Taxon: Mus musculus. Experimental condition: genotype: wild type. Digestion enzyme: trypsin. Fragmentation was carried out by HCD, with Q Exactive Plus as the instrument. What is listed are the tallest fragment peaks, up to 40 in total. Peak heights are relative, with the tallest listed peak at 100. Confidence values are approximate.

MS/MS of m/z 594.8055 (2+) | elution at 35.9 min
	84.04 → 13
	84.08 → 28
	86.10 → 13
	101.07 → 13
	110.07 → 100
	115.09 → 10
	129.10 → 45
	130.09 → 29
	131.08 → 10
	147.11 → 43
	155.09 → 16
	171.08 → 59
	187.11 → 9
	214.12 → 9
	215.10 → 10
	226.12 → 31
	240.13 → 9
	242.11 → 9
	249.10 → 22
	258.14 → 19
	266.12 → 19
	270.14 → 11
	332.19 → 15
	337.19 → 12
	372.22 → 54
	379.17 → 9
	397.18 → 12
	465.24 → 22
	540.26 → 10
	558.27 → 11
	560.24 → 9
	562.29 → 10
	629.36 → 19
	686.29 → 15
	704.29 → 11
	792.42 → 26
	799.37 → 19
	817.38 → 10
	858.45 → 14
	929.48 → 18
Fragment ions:
110.07,immonium H
372.22,y3
129.10,y1-H2O
147.11,y1
226.12,PQ internal
130.09,y1-NH3
84.08,immonium K-NH3
792.42,y7
465.24,y8²⁺
629.36,y6
799.37,b7-H2O
258.14,y2-NH3
929.48,y8
686.29,b6-H2O
86.10,immonium L/I
84.04,immonium Q-NH3
101.07,immonium Q
397.18,b3
704.29,b6
131.08,a1
817.38,b7
379.17,b3-H2O
242.11,b2-H2O
560.24,b4
Sequence: (cam)-TTHYGSLPQK [50%]; alternatively something else [50%]
Precursor neutral mass: 1187.596 Da